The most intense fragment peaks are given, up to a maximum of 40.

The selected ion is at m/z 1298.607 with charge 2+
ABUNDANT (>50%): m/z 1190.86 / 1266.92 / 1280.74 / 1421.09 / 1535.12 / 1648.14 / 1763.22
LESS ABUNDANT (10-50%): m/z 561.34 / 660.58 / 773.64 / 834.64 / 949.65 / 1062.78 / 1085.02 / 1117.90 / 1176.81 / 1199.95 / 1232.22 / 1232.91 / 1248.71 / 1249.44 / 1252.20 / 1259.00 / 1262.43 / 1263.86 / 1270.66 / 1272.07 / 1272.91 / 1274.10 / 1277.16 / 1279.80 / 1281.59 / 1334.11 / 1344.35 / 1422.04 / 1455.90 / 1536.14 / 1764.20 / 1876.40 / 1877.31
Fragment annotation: 561.34 (y5), 660.58 (y6), 773.64 (y7), 834.64 (b8), 949.65 (b9), 1062.78 (b10), 1117.90 (y10), 1176.81 (b11), 1190.86 (y22(2+)), 1232.91 (y11), 1263.86 (b12), 1334.11 (y12), 1421.09 (y13), 1422.04 (y13 iso1), 1535.12 (y14), 1536.14 (y14 iso1), 1648.14 (y15), 1763.22 (y16), 1764.20 (y16 iso1), 1876.40 (y17), 1877.31 (y17 iso1)
Peptide matches:
1. TDTGAQM[+15.9949]IDLNSTDSQEIVESVAR (0.99)
Bonds covered: 12 of 23; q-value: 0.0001; Precursor neutral mass: 2595.199 Da; Stretches of unproven order: T1-D2, T3-M7, S15-E17, E20-R24

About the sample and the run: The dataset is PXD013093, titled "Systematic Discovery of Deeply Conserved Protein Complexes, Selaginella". The sample was sourced from Selaginella moellendorffii. Experimental condition: run type: fraction series; material: green tissue; extract: native protein extract, size exclusion chromatography; fraction: SEC fraction 20. Digest: trypsin. Measurements were performed with Orbitrap Fusion Lumos as the instrument. The fragment scans are low resolution (about ±0.5 m/z).